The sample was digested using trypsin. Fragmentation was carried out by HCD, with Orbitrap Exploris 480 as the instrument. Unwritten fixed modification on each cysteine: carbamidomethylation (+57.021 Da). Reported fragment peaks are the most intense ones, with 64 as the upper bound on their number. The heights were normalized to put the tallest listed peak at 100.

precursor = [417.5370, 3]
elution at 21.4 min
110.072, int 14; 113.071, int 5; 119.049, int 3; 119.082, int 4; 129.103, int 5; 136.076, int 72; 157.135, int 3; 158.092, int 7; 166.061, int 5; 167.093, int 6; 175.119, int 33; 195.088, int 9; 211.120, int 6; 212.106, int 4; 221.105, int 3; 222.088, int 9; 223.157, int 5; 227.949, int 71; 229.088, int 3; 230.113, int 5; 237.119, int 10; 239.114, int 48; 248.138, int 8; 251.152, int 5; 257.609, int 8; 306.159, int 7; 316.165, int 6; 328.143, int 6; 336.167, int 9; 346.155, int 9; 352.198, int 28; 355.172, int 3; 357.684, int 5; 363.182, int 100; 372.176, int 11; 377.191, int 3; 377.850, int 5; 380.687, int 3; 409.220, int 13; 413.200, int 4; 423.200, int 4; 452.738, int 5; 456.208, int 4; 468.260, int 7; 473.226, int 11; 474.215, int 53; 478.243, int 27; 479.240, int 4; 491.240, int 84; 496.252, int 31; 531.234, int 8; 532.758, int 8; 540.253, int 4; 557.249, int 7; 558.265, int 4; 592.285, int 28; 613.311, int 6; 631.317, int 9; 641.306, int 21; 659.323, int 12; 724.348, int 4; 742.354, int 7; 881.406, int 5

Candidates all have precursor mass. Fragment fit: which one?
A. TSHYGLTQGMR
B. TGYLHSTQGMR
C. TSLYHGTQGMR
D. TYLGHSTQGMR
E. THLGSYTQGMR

THLGSYTQGMR, listed as E.

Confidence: 99%
Assignments: 110.07 (immonium H); 136.08 (immonium Y); 158.09 (y(1)-NH3); 175.12 (y(1)); 211.12 (a(2)); 221.11 (b(2)-H2O); 223.16 (int HL-CO); 230.11 (int TQ); 239.11 (b(2)); 251.15 (int HL); 306.16 (y(2)); 346.16 (y(3)-NH3); 352.20 (b(3)); 363.18 (y(3)); 380.69 (b(7)^2+); 409.22 (b(4)); 468.26 (a(5)); 473.23 (b(9)^2+); 474.22 (y(4)-NH3); 478.24 (b(5)-H2O); 491.24 (y(4)); 496.25 (b(5)); 592.29 (y(5)); 631.32 (a(6)); 641.31 (b(6)-H2O); 659.32 (b(6)); 742.35 (b(7)-H2O)